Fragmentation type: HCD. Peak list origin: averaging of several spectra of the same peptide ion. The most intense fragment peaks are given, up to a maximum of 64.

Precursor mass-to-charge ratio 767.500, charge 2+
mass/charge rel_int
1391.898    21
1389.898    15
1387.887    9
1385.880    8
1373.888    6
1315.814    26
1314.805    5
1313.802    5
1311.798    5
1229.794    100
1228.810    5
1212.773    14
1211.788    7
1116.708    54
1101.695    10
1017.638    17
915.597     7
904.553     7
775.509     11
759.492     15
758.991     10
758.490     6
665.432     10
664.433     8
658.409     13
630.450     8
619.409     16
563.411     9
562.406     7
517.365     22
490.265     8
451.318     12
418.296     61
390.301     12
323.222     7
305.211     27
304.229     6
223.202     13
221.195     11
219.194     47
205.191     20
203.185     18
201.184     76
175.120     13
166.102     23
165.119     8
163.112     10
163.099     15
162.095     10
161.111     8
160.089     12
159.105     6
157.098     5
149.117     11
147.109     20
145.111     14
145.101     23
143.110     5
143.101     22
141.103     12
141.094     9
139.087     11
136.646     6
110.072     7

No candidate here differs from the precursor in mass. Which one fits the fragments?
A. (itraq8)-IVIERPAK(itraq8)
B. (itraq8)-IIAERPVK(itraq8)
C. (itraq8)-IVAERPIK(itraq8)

A, i.e. (itraq8)-IVIERPAK(itraq8). A count of matched b and y ions gives 11 for A, 3 for B and 5 for C.

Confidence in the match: very strong
Labelled peaks: intact tag 305.21, a1 390.30, b1 418.30, y1 451.32, b2 517.37, y3 619.41, b3 630.45, p-H2O 2+ 758.49, p-NH3 2+ 758.99, b4 759.49, y4 775.51, y5 904.55, b5 915.60, y6 1017.64, y7 1116.71